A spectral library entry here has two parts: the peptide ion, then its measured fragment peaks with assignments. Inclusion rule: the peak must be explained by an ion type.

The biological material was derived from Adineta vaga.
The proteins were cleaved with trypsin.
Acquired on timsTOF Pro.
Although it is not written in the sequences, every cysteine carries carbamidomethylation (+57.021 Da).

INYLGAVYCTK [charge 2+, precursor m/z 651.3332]
228.135 126 b2
248.163 25 y2
363.204 47 a3
391.200 217 b3
408.189 197 y3
448.217 37 int(NYLG)
571.256 397 y4
670.321 295 y5
714.388 33 b7-17
741.360 257 y6
780.375 45 y7-18
798.381 999 y7
911.464 378 y8
1074.531 375 y9
1188.569 88 y10
ID confidence: 0.99

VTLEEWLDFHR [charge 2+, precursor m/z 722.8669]
296.198 155 b3-18
312.179 123 y2
314.208 35 b3
344.187 65 y5^2
372.178 103 int(LEE)
415.255 36 a4
443.254 49 b4
445.176 30 int(EEW)
459.248 430 y3
473.225 123 int(TLEE)
492.741 52 y7-18^2
544.297 63 a5
554.278 61 b5-18
572.295 117 b5
574.274 640 y4
613.800 62 y9-18^2
687.360 721 y5
730.379 72 a6
740.362 90 b6-18
758.371 75 b6
873.437 864 y6
984.470 161 y7-18
1002.479 292 y7
1113.514 273 y8-18
1131.522 947 y8
1244.607 938 y9
1345.653 427 y10
1444.725 999 precursor
ID confidence: 0.99

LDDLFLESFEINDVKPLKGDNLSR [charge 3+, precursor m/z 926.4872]
344.146 83 b3
429.234 52 a4
457.229 54 b4
489.273 17 y4
491.212 37 int(DDLF)
576.305 62 a5
586.287 24 b5-18
604.300 96 b5
661.331 19 y6
689.391 24 a6
717.385 70 b6
818.437 11 a7
846.425 46 b7
920.477 28 precursor-18^3
933.466 20 b8
999.562 54 y9
1127.657 25 y10
1226.727 24 y11
1455.789 27 y13
1568.878 33 y14
1697.912 66 y15
1844.985 84 y16
1932.019 186 y17
2043.043 18 y18-18
2061.065 343 y18
2174.149 368 b19
2321.215 339 y20
2434.304 23 y21
2549.330 87 y22
2664.373 15 y23
2777.439 999 precursor
ID confidence: 0.99

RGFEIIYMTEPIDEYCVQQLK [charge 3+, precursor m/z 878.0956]
326.171 105 int(PID)
388.259 68 y3
455.211 81 int(EPID)
505.761 125 b8^2
516.315 216 y4
556.286 125 b9^2
603.324 242 b5
615.380 117 y5
669.341 92 b11^2
696.845 999 y11^2
716.407 661 b6
775.412 321 y6
847.910 54 b14^2
872.427 171 precursor-17^3
938.476 202 y7
958.937 61 y15^2
1010.510 424 b8
1067.513 148 y8
1093.549 623 b9-18
1182.547 240 y9
1222.593 394 b10-18
1240.604 571 b10
1337.677 224 b11
1374.666 71 y11-18
1392.684 284 y11
1521.735 160 y12
1676.786 69 b14-18
1694.813 125 b14
2486.204 80 b20
ID confidence: 0.99